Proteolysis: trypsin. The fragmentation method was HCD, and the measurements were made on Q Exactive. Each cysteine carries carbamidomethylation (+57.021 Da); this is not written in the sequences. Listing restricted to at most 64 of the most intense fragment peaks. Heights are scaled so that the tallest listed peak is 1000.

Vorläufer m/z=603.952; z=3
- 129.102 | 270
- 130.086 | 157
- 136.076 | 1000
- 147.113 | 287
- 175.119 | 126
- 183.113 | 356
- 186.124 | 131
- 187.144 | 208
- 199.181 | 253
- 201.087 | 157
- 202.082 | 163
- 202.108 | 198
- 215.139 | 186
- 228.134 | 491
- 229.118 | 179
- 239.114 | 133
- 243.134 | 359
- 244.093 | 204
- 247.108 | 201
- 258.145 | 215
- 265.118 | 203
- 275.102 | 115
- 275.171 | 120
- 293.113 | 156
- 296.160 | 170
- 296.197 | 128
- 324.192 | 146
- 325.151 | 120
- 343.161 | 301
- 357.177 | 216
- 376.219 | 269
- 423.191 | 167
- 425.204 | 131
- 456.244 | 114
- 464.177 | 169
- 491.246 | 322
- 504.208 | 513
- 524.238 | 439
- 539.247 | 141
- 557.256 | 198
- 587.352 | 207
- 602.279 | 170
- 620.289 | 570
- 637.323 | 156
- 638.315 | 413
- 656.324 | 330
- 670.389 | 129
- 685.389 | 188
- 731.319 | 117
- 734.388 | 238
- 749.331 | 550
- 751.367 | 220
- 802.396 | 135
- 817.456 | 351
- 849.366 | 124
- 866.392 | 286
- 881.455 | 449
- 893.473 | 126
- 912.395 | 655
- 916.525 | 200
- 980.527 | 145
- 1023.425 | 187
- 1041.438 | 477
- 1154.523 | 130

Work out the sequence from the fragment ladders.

The precursor is at m/z 603.952, its charge is 3+, and its neutral mass is 1808.834 Da.

y ladder, read from the C-terminal end, beginning with water plus a proton (19.018):
y1 147.113: +128.095 = K
y2 275.171: +128.058 = Q
y3 376.219: +101.048 = T
y4 491.246: +115.027 = D
y5 620.289: +129.043 = E
y6 749.331: +129.042 = E
y7 912.395: +163.064 = Y
y8 1041.438: +129.043 = E
y9 1154.523: +113.085 = L/I
From the final y ion to the whole peptide (MH+): 655.32 = unidentified residues

b series, read from the N-terminus, starting from a proton (1.007):
b2 201.087: +200.080 = perhaps A + E (order unknown)
b? 557.256: +356.169 = unidentified residues
b? 656.324: +99.068 = V

What the steps support is [200.080][356.169]VLEYEEDTQK; they leave the rest open. Read L as L or I.

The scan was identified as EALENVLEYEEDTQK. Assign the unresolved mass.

EA accounts for the 200.080 gap (calc. 200.080).
LEN accounts for the 356.169 gap (calc. 356.170).
Peptide mass: 1808.832 Da (calculated).

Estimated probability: 99%
Annotation:
147.113,y1
275.171,y2
376.219,y3
491.246,y4
620.289,y5
749.331,y6
912.395,y7
1041.438,y8
1154.523,y9
201.087,b2
557.256,b5
656.324,b6
129.102,y1-H2O
130.086,y1-NH3
258.145,y2-NH3
602.279,y5-H2O
731.319,y6-H2O
1023.425,y8-H2O
296.160,b3-H2O
425.204,b4-H2O
539.247,b5-H2O
638.315,b6-H2O
215.139,internal LE-CO
243.134,internal LE
244.093,internal EN
265.118,internal EY-CO
275.102,internal EY-H2O
293.113,internal EY
325.151,internal ENV-H2O
343.161,internal ENV
357.177,internal LEN
456.244,internal LENV
136.076,immonium Y